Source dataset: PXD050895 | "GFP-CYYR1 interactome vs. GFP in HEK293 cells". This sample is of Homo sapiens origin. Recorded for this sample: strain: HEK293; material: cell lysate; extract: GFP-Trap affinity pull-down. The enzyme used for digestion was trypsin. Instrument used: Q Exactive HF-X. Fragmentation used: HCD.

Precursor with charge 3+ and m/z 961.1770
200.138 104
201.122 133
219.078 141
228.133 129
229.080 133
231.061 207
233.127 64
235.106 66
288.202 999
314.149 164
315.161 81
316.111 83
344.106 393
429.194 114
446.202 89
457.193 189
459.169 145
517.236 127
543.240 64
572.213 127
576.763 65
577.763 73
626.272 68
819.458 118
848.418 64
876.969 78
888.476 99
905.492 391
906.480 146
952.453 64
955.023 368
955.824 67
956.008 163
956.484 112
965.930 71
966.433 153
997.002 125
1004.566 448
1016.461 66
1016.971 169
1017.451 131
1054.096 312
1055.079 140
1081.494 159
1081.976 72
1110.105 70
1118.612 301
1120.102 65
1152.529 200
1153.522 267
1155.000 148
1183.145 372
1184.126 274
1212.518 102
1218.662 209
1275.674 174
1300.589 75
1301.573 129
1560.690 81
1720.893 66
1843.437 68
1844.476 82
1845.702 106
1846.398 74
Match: MSINAEEVVVGDLVEVKGGDRIPADLR
Conf.: 90%
Competing matches: nothing close
Molecular formula: C123H209N35O42S
Calculated monoisotopic mass: 2880.5015 Da
Precursor mass error: +2.7 ppm
Bonds covered: 12 of 26
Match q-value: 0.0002
Protein match: Sodium/potassium-transporting ATPase subunit alpha-1 (ATP1A1, P05023)
Species: Homo sapiens
Precursor neutral mass: 2880.509 Da
What each peak is: 288.202 (y2) | 1004.566 (y19++) | 905.492 (y17++) | 1183.145 (y22++) | 955.023 (y18++) | 1054.096 (y20++) | 1118.612 (y21++) | 1218.662 (y23++) | 1275.674 (y24++) | 314.149 (b3-H2O) | 219.078 (b2) | 201.122 (int. SI) | 228.133 (int. IN) | 517.236 (b5) | 819.458 (y15++) | 429.194 (int. AEEV) | 200.138 (int. IN-CO) | 888.476 (y25+++) | 446.202 (b4) | 876.969 (y16++) | 1110.105 (y21-NH3++)